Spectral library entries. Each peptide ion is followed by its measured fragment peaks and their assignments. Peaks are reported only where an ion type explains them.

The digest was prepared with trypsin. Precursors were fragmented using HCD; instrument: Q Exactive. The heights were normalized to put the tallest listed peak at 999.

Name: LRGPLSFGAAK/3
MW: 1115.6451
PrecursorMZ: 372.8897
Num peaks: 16
84.081 158 immonium K-17
86.097 999 immonium L/I
120.081 390 immonium F
129.102 257 y1-18
130.086 140 y1-17
147.113 452 y1
201.123 42 y2-17
218.150 94 y2
327.213 52 b3
346.208 221 y4
493.276 104 y5
509.358 50 a5
537.351 59 b5
580.308 114 y6
606.369 47 b6-18
624.383 57 b6
Estimated confidence: 99%

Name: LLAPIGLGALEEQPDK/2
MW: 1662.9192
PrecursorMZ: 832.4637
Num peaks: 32
129.102 226 y1-18
141.102 103 internal-AP-28
143.118 238 internal-IG-28
147.113 154 y1
157.133 146 internal-LA-28
169.097 146 internal-AP
171.113 99 internal-IG
183.149 459 internal-PI-28
185.128 127 internal-LA
199.180 436 a2
211.144 260 internal-PI
226.118 142 internal-QP
227.175 616 b2
228.134 110 internal-GLG
268.165 184 internal-PIG
282.181 100 internal-LAP
298.212 161 b3
359.188 296 y3
381.249 130 internal-PIGL
616.294 89 y5
675.354 108 y13-17(2+)
683.864 999 y13(2+)
719.383 481 y14(2+)
745.342 168 y6
858.423 149 y7
929.455 131 y8
986.480 629 y9
1099.564 162 y10
1156.583 593 y11
1269.665 122 y12
1366.724 398 y13
1437.756 106 y14
Estimated confidence: 99%